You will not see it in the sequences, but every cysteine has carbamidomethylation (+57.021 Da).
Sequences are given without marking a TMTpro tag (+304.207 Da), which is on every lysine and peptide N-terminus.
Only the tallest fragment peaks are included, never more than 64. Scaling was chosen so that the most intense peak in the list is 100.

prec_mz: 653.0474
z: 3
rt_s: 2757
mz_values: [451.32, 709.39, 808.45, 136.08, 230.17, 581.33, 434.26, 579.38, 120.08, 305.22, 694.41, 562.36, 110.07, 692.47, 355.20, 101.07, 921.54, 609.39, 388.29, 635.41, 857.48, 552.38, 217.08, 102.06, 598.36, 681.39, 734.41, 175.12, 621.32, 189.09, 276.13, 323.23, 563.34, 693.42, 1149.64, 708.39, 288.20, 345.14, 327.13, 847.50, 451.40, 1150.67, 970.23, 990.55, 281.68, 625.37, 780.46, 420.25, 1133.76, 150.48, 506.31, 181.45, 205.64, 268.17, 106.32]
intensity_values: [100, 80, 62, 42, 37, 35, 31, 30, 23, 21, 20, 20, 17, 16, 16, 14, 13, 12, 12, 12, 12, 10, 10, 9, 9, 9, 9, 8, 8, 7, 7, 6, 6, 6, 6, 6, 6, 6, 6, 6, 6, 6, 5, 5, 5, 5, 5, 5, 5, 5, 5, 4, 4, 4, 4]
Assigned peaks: 101.07 Imm-Q, 102.06 Imm-E, 120.08 Imm-F, 189.09 SE-28 internal, 217.08 SE internal, 276.13 FQ internal, 281.68 y2-17^2, 305.22 whole tag, 327.13 SEQ-18 internal, 345.14 SEQ internal, 434.26 b1, 451.32 y1, 562.36 y2-17, 579.38 y2, 581.33 b2, 681.39 a3, 692.47 y3, 709.39 b3, 780.46 a4, 808.45 b4, 921.54 b5, 990.55 b6-18
Best match: EFQVISEQLQK
Conf.: 99%
Elemental formula: C76[13C]14H147N17[15N]4O26 | Mass error: +1.4 ppm | Matched intensity: 61% | Backbone bonds with an ion: 8 of 10 | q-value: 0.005 | Order not shown by the fragments: S6-Q8

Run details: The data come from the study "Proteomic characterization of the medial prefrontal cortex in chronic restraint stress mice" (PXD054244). The biological material was derived from Mus musculus. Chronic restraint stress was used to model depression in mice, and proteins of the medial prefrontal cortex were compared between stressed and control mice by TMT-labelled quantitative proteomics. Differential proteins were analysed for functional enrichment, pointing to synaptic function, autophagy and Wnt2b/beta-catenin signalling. Sample conditions: material: medial prefrontal cortex. Peptides were produced with trypsin as the protease. Source instrument: Orbitrap Fusion Lumos.